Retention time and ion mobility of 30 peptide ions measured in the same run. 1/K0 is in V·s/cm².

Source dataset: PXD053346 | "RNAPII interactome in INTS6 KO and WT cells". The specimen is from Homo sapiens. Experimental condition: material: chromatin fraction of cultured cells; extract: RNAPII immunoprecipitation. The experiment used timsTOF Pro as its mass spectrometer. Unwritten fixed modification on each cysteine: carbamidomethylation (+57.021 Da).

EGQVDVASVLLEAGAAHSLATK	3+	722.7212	36.9	0.986
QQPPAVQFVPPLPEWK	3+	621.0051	38.9	0.910
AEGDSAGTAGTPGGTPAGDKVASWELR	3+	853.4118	22.3	0.960
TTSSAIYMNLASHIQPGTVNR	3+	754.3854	29.6	0.976
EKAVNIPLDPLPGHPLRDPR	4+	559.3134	24.0	0.857
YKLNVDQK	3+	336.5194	11.0	0.712
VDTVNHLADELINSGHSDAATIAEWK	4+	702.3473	35.7	0.932
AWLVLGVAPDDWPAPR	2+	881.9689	42.3	1.074
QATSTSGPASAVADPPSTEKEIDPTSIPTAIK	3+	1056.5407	26.7	1.050
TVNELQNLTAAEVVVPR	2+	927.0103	33.2	1.097
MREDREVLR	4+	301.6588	7.9	0.652
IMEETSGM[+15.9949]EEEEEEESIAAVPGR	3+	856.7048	23.8	1.078
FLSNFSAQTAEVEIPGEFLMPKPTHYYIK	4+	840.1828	38.3	1.026
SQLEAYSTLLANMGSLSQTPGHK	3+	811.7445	36.7	1.049
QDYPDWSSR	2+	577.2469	17.7	0.856
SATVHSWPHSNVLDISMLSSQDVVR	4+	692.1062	31.6	0.950
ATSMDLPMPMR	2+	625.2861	27.9	0.925
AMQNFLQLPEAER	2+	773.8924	31.6	1.013
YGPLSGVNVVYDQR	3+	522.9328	27.6	0.804
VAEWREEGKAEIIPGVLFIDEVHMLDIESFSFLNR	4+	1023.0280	42.8	1.179
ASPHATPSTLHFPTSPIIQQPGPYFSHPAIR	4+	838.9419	29.4	1.015
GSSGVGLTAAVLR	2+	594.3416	25.3	0.951
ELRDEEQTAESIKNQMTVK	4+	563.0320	21.1	0.862
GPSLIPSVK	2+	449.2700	22.6	0.779
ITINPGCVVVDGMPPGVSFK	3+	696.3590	37.4	0.868
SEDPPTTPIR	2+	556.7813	13.3	0.857
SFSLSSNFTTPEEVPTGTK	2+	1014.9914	29.6	1.136
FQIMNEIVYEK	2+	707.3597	30.9	0.994
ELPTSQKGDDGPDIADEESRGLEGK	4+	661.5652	18.0	0.882
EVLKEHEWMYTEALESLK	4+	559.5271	30.9	0.801